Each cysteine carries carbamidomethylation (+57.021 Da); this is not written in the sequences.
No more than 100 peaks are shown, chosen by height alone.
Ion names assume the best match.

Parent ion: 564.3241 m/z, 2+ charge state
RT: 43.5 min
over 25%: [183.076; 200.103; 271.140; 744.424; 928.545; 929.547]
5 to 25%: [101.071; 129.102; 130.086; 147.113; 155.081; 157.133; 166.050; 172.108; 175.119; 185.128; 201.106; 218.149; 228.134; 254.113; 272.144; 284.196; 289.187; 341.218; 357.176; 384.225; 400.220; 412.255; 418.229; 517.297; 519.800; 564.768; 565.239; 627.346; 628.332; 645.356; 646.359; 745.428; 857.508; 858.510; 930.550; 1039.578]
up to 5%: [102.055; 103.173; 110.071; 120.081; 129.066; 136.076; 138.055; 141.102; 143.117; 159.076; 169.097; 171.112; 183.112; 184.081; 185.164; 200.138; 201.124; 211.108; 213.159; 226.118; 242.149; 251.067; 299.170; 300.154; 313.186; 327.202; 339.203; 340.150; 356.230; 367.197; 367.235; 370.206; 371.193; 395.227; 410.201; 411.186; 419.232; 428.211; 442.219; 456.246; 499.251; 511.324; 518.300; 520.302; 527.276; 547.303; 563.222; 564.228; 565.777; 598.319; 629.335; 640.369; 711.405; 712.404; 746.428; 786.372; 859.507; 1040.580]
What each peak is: y1 = 147.113, y2 = 218.149, y3 = 289.187, y4 = 418.229, y5 = 517.297, y6 = 645.356, y7 = 744.424, y8 = 857.508, y9 = 928.545, b2 = 200.103, b3 = 271.140, b4 = 384.225, y1-H2O = 129.102, y1-NH3 = 130.086, y2-H2O = 200.138, y2-NH3 = 201.124, y4-H2O = 400.220, y6-H2O = 627.346, y6-NH3 = 628.332, y10-NH3 = 1039.578, y10-H2O²⁺ = 519.800, b2-NH3 = 183.076, b3-NH3 = 254.113, b4-NH3 = 367.197, a2 = 172.108, a4 = 356.230, internal-AL-CO = 157.133, internal-AL = 185.128, internal-LV-CO = 185.164, internal-LV = 213.159, internal-VQ = 228.134, internal-ALV = 284.196, internal-VEA = 300.154, internal-QAL = 313.186, internal-VQV = 327.202, internal-LVQ = 341.218, internal-QVE = 357.176, internal-VEAA = 371.193, internal-QALV = 412.255, internal-QVEA = 428.211, internal-VQVE = 456.246, imm(Q) = 101.071, imm(E) = 102.055, b2-NH3 M+1 = 184.081, b2 M+1 = 201.106, b3 M+1 = 272.144, y4 M+1 = 419.232, y5 M+1 = 518.300, y10-H2O²⁺ M+1 = 520.302, y6-NH3 M+1 = 629.335, y6 M+1 = 646.359, y7 M+1 = 745.428, y7 M+2 = 746.428, y8 M+1 = 858.510, y8 M+2 = 859.507, y9 M+1 = 929.547, y9 M+2 = 930.550, y10-NH3 M+1 = 1040.580
Possible sequences:
- AQALVQVEAAK (prob. 0.99)
Mods: none
Error: -0.9 ppm
Share of listed intensity explained: 81%
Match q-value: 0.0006
Protein: Nucleoid-associated chloroplastic (D9Q98_005079, A0A9D4YXB6)
Location: 64-74
Neutral mass: 1126.634 Da

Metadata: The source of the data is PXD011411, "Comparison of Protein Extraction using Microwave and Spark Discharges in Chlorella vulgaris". The specimen is from Chlorella vulgaris. The sample: material: whole cells; treatment: spark discharge; extract: pellet; time: directly processed. Digestion protease: trypsin. Setup: Q Exactive, HCD.